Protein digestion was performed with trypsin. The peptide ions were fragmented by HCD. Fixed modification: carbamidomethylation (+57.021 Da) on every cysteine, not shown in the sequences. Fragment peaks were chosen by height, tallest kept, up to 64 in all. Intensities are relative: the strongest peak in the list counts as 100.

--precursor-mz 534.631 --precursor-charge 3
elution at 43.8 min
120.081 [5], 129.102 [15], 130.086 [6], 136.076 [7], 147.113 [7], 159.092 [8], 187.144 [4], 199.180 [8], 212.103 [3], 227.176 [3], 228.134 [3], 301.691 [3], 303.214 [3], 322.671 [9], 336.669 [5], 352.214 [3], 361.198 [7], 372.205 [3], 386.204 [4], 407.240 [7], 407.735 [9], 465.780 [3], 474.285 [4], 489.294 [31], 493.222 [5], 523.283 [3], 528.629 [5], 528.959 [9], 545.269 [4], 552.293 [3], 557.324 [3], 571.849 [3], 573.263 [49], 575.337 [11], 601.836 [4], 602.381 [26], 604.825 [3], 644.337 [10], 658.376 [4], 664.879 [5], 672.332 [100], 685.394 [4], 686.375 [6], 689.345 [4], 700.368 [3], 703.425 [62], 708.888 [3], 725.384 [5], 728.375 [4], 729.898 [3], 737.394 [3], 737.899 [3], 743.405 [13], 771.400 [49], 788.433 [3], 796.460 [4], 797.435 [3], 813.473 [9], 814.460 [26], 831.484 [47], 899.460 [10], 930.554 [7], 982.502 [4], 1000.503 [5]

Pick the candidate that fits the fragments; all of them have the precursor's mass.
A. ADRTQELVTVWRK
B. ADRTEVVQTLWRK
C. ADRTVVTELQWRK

Selected: B, ADRTEVVQTLWRK. Matched b and y ion counts: 4 for A, 17 for B and 6 for C.

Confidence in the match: 0.99
Explained peaks: 147.11 = y1; 303.21 = y2; 489.29 = y3; 602.38 = y4; 301.69 = y4(2+); 703.43 = y5; 352.21 = y5(2+); 831.48 = y6; 930.55 = y7; 465.78 = y7(2+); 573.26 = b5; 672.33 = b6; 336.67 = b6(2+); 771.40 = b7; 386.20 = b7(2+); 899.46 = b8; 1000.50 = b9; 129.10 = y1-H2O; 130.09 = y1-NH3; 813.47 = y6-H2O; 814.46 = y6-NH3; 407.24 = y6-H2O(2+); 407.74 = y6-NH3(2+); 982.50 = b9-H2O; 545.27 = a5; 644.34 = a6; 743.41 = a7; 528.63 = prec-H2O(3+); 528.96 = prec-NH3(3+); 228.13 = int(VQ); 557.32 = int(TLWR); 159.09 = imm(W)